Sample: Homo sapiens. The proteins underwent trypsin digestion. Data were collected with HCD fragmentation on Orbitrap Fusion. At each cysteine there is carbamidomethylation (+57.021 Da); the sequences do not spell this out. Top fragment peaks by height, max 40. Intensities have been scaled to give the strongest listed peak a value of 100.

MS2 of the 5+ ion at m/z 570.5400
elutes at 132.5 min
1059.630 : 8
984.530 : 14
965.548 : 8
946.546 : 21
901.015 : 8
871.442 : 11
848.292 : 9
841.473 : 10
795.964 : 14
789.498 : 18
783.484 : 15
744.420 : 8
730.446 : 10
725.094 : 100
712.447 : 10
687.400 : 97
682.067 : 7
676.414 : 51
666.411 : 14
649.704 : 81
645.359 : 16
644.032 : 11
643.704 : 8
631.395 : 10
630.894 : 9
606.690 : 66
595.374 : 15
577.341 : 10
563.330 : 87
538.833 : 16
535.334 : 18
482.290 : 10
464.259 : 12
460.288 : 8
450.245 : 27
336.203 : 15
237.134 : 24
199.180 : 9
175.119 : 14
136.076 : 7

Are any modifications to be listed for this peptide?
No, there is none to report.

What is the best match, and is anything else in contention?
VHVNLLLLEARMQAALLYALRAITR [confident]

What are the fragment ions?
y1 175.119, y4 460.288, y8^2 482.290, y9^2 538.833, y10^2 595.374, y11^2 630.894, y12^2 666.411, y13^2 730.446, y14^2 795.964, y16^3 606.690, y17^3 649.704, y18^3 687.400, y19^3 725.094, b2 237.134, b3 336.203, b4 450.245, b5 563.330, b6 676.414, b7 789.498, y6-NH3 712.447, y7-NH3 783.484, y8-NH3 946.546, y9-NH3 1059.630, y16-NH3^2 901.015, a5 535.334, internal HVNL 464.259, imm(Y) 136.076, y11^2 isotope 631.395

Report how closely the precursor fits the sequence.
Using the theoretical m/z of 570.5399, one obtains an error of +0.1 ppm.

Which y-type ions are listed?
y1, y4, y8, y9, y10, y11, y12, y13, y14, y16, y17, y18 and y19.

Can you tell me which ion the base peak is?
The signal at m/z 725.094 is annotated y19^3: the last 19 residues (LLEARMQAALLYALRAITR), charge 3+.

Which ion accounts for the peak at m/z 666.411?
That peak, m/z 666.411, is y12^2: the last 12 residues (AALLYALRAITR), charge 2+.